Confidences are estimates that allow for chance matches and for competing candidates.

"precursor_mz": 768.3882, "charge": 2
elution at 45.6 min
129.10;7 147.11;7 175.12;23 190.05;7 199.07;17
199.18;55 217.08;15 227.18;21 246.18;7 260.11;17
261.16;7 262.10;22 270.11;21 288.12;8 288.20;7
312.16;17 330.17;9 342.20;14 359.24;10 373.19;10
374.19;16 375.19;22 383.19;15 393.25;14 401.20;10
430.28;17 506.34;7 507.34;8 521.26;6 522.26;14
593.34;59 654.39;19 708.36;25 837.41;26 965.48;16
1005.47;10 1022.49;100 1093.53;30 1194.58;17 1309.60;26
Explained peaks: y1 (175.12), internal DT-18 (199.07), a2 (199.18), internal DT (217.08), b2 (227.18), internal DTA-18 (270.11), internal DTA (288.12), y2 (288.20), internal LDT-18 (312.16), internal LDT (330.17), b3 (342.20), y3 (359.24), internal LDTA (401.20), y4 (430.28), y5 (593.34), y6 (708.36), y7 (837.41), y8 (965.48), y9-17 (1005.47), y9 (1022.49), y10 (1093.53), y11 (1194.58), y12 (1309.60)
Top candidate: ILDTAGQEDYAAIR
How sure: 99%
Alternative assignments: nothing close
Mods: none
Theoretical neutral mass: 1534.7627 Da
Error: -0.6 ppm
Explained intensity: 73%

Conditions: Sample organism: Homo sapiens. MS/MS fragmentation: HCD.